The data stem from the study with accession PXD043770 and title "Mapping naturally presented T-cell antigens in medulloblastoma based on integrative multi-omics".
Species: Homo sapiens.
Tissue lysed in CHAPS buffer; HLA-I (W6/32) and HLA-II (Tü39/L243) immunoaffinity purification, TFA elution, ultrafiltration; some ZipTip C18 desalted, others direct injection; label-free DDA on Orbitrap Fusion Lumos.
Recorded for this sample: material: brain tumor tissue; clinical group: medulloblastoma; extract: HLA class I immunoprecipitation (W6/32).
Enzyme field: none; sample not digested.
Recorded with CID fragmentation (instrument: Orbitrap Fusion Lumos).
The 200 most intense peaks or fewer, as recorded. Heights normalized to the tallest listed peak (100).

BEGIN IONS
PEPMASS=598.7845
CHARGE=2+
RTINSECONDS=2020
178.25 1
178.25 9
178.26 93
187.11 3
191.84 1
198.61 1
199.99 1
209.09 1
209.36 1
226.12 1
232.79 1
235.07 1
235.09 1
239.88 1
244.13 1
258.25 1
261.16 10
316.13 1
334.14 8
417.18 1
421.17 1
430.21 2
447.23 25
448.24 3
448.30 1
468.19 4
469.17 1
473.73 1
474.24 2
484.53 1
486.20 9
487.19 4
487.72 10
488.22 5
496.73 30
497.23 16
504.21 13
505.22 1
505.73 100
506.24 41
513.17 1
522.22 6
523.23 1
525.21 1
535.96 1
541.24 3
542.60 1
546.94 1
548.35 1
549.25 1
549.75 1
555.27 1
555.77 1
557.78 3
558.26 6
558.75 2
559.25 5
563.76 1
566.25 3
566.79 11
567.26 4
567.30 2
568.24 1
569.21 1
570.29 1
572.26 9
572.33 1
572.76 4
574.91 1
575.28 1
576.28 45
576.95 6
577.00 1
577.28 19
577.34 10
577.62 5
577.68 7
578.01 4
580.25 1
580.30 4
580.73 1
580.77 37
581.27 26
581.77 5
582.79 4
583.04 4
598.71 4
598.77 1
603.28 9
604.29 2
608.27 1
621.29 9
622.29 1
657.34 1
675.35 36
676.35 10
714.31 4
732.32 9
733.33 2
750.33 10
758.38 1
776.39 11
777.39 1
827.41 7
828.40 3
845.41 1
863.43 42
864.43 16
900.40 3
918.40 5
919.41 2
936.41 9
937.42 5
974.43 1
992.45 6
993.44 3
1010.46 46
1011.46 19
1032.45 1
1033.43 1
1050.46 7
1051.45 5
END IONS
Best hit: SVM(+15.99)STVEWNK (firm)
PTMs: oxidation on M3 | Molecular formula: C51H81N13O18S | Error: +0.1 ppm | Matched intensity: 63% | Cleavages seen: 9 of 9 | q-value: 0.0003 | Neutral mass: 1195.554 Da
Marked peaks: b2 at 187.11 | int. M(+15.99)S at 235.07 | y2-NH3 at 244.13 | y2 at 261.16 | b3-H2O at 316.13 | b3 at 334.14 | b4 at 421.17 | y3-NH3 at 430.21 | y3 at 447.23 | y3 isotope at 448.24 | y8-CH4SO++ at 473.73 | y8-H2O++ at 496.73 | y8-H2O++ isotope at 497.23 | b5-H2O at 504.21 | b5-H2O isotope at 505.22 | y8++ at 505.73 | y8++ isotope at 506.24 | b5 at 522.22 | b5 isotope at 523.23 | y9++ at 555.27 | y9++ isotope at 555.77 | y4-NH3 at 559.25 | y4 at 576.28 | y4 isotope at 577.28 | b6-H2O at 603.28 | b6-H2O isotope at 604.29 | b6 at 621.29 | b6 isotope at 622.29 | y5-H2O at 657.34 | y5 at 675.35 | y5 isotope at 676.35 | b7-H2O at 732.32 | b7-H2O isotope at 733.33 | b7 at 750.33 | y6-H2O at 758.38 | y6 at 776.39 | y6 isotope at 777.39 | y7-H2O at 845.41 | y7 at 863.43 | y7 isotope at 864.43 | b8-H2O at 918.40 | b8-H2O isotope at 919.41 | b8 at 936.41 | b8 isotope at 937.42 | y8-H2O at 992.45 | y8 at 1010.46 | y8 isotope at 1011.46 | b9-H2O at 1032.45 | b9-NH3 at 1033.43 | b9 at 1050.46